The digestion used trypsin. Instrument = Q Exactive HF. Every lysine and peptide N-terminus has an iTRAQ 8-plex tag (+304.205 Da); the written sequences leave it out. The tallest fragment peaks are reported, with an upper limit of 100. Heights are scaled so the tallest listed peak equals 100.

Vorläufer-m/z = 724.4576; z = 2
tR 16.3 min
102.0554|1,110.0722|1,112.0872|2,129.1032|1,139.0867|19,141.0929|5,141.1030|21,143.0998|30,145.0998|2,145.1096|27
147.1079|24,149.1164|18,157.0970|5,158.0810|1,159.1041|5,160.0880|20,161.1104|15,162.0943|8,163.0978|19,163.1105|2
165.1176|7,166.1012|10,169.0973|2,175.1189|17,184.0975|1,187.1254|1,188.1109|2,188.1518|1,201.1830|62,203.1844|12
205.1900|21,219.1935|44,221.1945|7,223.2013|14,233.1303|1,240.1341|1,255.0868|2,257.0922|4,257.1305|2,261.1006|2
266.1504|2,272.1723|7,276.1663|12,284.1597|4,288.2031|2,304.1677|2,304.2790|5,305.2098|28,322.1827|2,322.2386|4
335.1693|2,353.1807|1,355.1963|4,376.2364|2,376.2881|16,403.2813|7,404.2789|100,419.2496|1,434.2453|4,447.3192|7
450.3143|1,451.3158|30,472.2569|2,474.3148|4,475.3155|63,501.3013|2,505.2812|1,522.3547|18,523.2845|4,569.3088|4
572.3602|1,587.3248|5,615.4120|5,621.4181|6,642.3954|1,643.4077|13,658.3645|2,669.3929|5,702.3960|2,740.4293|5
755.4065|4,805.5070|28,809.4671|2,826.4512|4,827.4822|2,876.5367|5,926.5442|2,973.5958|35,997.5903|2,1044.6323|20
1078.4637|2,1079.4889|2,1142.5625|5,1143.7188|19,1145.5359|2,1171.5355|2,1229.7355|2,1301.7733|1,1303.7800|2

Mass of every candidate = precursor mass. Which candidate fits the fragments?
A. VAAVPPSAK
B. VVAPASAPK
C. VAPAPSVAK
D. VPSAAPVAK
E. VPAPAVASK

VAPAPSVAK, listed as C.

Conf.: 0.99
Peak identities:
| m/z | ion |
|---|---|
| 240.1341 | internal APA |
| 266.1504 | internal PAP |
| 284.1597 | internal PSV |
| 305.2098 | intact tag |
| 353.1807 | internal PAPS |
| 355.1963 | internal APSV |
| 376.2881 | a1 |
| 404.2789 | b1 |
| 447.3192 | a2 |
| 451.3158 | y1 |
| 475.3155 | b2 |
| 522.3547 | y2 |
| 523.2845 | internal PAPSVA |
| 572.3602 | b3 |
| 615.4120 | a4 |
| 621.4181 | y3 |
| 643.4077 | b4 |
| 805.5070 | y5 |
| 809.4671 | b6-H2O |
| 827.4822 | b6 |
| 876.5367 | y6 |
| 926.5442 | b7 |
| 973.5958 | y7 |
| 997.5903 | b8 |
| 1044.6323 | y8 |